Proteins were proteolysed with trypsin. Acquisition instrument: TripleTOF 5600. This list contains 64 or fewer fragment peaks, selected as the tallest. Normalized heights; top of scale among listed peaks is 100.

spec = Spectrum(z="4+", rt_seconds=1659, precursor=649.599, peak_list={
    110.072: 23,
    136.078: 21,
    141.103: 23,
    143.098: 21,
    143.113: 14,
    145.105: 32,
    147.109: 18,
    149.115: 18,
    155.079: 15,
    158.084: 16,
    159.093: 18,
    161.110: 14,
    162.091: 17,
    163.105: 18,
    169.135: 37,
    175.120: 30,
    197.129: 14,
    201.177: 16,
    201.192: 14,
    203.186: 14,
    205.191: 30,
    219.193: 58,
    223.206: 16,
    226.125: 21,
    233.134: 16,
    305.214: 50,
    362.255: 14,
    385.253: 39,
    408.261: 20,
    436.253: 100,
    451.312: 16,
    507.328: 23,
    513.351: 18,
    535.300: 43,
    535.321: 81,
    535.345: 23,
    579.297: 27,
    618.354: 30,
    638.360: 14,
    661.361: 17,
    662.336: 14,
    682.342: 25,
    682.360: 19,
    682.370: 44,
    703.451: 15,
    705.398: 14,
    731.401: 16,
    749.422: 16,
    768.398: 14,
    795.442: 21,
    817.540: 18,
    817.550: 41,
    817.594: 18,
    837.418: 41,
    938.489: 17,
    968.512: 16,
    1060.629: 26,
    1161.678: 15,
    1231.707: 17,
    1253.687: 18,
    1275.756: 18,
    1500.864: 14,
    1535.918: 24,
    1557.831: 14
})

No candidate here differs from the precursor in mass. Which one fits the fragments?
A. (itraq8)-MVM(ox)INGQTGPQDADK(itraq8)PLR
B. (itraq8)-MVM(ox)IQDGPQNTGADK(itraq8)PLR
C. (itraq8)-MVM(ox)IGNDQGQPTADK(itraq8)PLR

B: (itraq8)-MVM(ox)IQDGPQNTGADK(itraq8)PLR. Series b and y, matched ions: 7 for A, 12 for B and 7 for C.

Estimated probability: 0.99
Fragment ions: 436.253 is b1, 535.321 is b2, 305.214 is tag ion, 817.550 is y4, 385.253 is y3, 175.120 is y1, 618.354 is b3-CH4SO, 1060.629 is y7, 507.328 is a2, 795.442 is b4, 408.261 is a1, 682.360 is b3, 1275.756 is y9, 1161.678 is y8, 1500.864 is y11, 638.360 is y9^2+